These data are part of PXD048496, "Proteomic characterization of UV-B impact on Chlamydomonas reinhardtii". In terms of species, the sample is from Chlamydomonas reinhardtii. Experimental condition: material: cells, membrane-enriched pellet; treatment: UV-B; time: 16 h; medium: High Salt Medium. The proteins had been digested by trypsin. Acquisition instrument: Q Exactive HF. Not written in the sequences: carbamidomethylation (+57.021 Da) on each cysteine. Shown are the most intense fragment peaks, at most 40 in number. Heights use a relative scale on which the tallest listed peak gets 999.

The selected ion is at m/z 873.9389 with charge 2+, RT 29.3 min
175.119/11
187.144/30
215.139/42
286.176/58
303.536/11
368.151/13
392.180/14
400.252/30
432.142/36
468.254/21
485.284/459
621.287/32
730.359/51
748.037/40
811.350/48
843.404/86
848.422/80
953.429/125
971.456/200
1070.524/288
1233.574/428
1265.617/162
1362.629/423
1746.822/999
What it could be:
- TLAVEYVQNEDPNVR, probability 99%
Modifications: none; Calculated monoisotopic mass: 1745.8584 Da; Error: +2.8 ppm; Explained intensity: 44%; Observed mass: 1745.863 Da; Order not fixed by the main ion series: T1-L2, E5-Y6, N9-D11, P12-V14
Peak assignments:
ion	m/z
y1+	175.119
y4+	485.284
y7+	843.404
y8+	971.456
y9+	1070.524
y11+	1362.629
b2+	215.139
b3+	286.176
y4-NH3+	468.254
a2+	187.144
internal-VEY	392.180